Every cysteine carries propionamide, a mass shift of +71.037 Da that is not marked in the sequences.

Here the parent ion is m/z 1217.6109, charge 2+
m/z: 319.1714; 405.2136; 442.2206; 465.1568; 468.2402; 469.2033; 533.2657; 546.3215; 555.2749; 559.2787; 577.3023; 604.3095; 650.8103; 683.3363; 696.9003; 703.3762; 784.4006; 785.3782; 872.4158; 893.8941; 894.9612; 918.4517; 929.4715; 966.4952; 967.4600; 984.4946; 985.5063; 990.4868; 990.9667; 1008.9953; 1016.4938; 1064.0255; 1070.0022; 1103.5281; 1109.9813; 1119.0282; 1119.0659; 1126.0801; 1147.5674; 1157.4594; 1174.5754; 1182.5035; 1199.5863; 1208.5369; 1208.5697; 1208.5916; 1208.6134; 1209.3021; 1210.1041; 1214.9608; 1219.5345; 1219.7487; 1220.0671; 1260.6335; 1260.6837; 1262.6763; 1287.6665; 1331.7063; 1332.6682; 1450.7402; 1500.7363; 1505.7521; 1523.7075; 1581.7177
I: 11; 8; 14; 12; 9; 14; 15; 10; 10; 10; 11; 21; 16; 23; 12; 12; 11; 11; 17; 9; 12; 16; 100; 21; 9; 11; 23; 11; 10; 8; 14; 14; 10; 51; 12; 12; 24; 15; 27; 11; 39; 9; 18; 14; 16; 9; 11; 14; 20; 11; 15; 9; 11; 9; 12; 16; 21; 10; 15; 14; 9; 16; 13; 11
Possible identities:
1. TPVEGAQTSIYLASSPEVEGVSGR | 90%
Formula: C104H168N28O39
Monoisotopic mass: 2433.2023 Da
Cleavages seen: 11 of 23
Protein match: Retinol dehydrogenase 14 (RDH14, Q9HBH5)
Neutral mass: 2433.207 Da
Residues whose order the peaks leave open: T1-A6, T8-I10, P16-E17, E19-V21, S22-R24
Explained peaks:
| m/z | ion |
|---|---|
| 319.1714 | y3 |
| 555.2749 | b6 |
| 604.3095 | y6 |
| 683.3363 | b7 |
| 703.3762 | y7 |
| 929.4715 | y9 |
| 966.4952 | b10-H2O |
| 967.4600 | b10-NH3 |
| 984.4946 | b10 |
| 1016.4938 | y10 |
| 1103.5281 | y11 |
| 1147.5674 | b11 |
| 1174.5754 | y12 |
| 1208.6134 | prec-H2O++ |
| 1260.6335 | b12 |
| 1287.6665 | y13 |
| 1331.7063 | b13 |
| 1450.7402 | y14 |
| 1505.7521 | b15 |

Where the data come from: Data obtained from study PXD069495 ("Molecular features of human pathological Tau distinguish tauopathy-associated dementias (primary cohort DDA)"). The biological material was derived from Homo sapiens. The sample: material: cerebral cortex; clinical group: chronic traumatic encephalopathy; extract: sarkosyl-insoluble fraction. Peptides were generated by digestion with trypsin. What were the spectra measured on? timsTOF Pro.